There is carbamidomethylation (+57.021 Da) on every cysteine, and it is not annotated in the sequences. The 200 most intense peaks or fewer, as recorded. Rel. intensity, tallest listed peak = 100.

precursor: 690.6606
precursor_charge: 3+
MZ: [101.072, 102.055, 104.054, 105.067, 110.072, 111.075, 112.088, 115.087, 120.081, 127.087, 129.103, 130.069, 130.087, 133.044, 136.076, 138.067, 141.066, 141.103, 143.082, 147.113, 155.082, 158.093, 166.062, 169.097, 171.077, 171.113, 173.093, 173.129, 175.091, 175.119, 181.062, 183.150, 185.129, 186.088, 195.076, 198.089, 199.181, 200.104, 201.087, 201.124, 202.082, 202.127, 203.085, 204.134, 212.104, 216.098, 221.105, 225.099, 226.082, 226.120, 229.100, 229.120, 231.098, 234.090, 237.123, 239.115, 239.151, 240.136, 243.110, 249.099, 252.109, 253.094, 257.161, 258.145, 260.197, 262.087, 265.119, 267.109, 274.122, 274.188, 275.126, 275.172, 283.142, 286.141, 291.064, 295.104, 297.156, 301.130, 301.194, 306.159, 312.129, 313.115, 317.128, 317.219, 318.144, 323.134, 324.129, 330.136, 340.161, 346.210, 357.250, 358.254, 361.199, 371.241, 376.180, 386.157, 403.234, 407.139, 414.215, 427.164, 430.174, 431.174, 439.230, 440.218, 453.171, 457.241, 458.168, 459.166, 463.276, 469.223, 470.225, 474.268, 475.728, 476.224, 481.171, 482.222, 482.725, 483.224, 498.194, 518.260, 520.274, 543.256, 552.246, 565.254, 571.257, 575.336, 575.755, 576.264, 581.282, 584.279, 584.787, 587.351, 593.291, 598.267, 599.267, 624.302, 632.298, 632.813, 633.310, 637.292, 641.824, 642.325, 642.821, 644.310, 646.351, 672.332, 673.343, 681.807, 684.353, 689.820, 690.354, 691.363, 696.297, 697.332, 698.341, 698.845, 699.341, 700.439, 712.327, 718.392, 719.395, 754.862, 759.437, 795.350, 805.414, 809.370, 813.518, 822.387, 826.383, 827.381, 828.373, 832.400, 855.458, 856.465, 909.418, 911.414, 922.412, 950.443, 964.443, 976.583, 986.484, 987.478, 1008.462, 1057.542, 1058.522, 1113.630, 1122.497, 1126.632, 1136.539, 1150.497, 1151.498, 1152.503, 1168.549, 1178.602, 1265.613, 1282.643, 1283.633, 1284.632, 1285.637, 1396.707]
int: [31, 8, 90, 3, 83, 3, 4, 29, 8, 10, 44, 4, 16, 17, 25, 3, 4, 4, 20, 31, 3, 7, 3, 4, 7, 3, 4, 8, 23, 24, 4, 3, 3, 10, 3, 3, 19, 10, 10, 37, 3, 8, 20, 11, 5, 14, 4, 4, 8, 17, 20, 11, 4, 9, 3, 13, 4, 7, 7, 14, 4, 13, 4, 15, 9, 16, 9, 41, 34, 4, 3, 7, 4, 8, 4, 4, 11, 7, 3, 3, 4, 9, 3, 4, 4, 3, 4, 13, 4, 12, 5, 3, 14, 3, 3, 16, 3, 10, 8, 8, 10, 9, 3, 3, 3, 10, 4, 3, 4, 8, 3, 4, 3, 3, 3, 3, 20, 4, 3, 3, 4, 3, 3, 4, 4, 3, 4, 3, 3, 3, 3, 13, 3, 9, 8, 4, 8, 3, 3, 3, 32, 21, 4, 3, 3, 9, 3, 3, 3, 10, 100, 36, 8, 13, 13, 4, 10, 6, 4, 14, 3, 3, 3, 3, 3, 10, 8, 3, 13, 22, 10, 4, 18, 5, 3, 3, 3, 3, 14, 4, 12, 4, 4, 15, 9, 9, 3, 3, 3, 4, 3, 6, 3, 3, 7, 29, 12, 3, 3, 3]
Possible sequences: {"AAMANSQNPQAMHMLQAQK": 0.99}
Formula: C84H140N28O27S3 | Calculated mass: 2068.9605 Da | Precursor error: -0.2 ppm | Intensity explained: 35% | Protein: SOM1 protein (NCU05791, V5IKI4) | Protein positions: 227-245 | Order not fixed by the main ion series: A4-N8
Fragment ions: [(101.072, "Q immonium"), (104.054, "M immonium"), (110.072, "H immonium"), (111.075, "H immonium M+1"), (115.087, "a2"), (129.103, "y1-H2O"), (130.087, "y1-NH3"), (143.082, "b2"), (147.113, "y1"), (257.161, "y2-H2O"), (258.145, "y2-NH3"), (274.122, "b3"), (275.126, "b3 M+1"), (275.172, "y2"), (297.156, "internal-PQA"), (317.128, "internal-MAN"), (340.161, "internal-QNP"), (346.210, "y3"), (457.241, "y4-NH3"), (474.268, "y4"), (565.254, "internal-PQAMH"), (584.787, "y10-NH3^2"), (587.351, "y5"), (593.291, "y10^2"), (633.310, "y11-NH3^2"), (641.824, "y11^2"), (642.325, "y11^2 M+1"), (642.821, "y11^2 M+2"), (696.297, "internal-PQAMHM"), (718.392, "y6"), (719.395, "y6 M+1"), (855.458, "y7"), (856.465, "y7 M+1"), (964.443, "y17^2"), (986.484, "y8"), (1057.542, "y9"), (1168.549, "y10-NH3"), (1265.613, "y11-NH3"), (1282.643, "y11")]

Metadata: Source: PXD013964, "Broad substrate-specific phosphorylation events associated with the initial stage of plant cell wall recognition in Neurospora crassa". This sample is of Neurospora crassa origin. Sample details: strain: FGSC 2489; genotype: wild type; medium: Vogel's salts, pre-grown on 2% sucrose; treatment: cellobiose; dose: 0.5%; time: 2 minute. Protease: trypsin. Analysis was carried out on Q Exactive.